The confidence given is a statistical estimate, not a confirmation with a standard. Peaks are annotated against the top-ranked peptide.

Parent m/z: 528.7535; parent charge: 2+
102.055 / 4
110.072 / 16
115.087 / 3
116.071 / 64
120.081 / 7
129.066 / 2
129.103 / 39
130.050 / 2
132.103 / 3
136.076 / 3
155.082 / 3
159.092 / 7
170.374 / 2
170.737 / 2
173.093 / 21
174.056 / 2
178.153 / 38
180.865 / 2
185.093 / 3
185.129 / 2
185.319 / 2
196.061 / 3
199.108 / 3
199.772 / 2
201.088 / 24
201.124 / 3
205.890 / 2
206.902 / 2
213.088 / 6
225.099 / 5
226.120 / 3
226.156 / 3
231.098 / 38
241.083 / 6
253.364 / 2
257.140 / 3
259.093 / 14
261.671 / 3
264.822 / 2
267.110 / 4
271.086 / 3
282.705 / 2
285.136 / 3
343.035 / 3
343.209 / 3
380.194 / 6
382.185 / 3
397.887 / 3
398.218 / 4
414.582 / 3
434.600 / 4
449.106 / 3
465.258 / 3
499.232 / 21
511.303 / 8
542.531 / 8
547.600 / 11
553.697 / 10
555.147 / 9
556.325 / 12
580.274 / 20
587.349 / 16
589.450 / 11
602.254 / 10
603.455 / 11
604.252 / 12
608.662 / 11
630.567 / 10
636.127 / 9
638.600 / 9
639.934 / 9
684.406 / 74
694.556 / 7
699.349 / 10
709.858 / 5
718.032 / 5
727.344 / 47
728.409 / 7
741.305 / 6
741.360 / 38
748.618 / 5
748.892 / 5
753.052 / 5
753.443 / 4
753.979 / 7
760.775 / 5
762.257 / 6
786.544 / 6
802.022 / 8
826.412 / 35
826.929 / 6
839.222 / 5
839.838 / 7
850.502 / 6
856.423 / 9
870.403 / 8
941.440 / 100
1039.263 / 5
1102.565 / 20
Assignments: 102.055 [E immonium], 110.072 [H immonium], 116.071 [y1], 120.081 [F immonium], 173.093 [a2], 201.088 [b2], 213.088 [y2-H2O], 231.098 [y2], 380.194 [IEH internal], 499.232 [HFVD internal], 580.274 [b5], 699.349 [a6], 727.344 [b6], 826.412 [b7], 856.423 [y7], 941.440 [b8]
Assignment: AEIEHFVDP
Assignment confidence: 95%
Modified residues: none
Theoretical neutral mass: 1055.4924 Da
Precursor error: +0.1 ppm
Intensity explained: 41%
Backbone bonds with an ion: 5 of 8
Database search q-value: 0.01
Source protein: Glycine--tRNA ligase (GARS1, P41250)
Protein positions: 349-357
Protein's organism: Homo sapiens

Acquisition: Sampled organism(s): Homo sapiens. The sample: strain: HCT116; material: colon cancer cells. Was there a digestion step? No, the peptides were measured without protease treatment. Spectrometer: Orbitrap Fusion Lumos.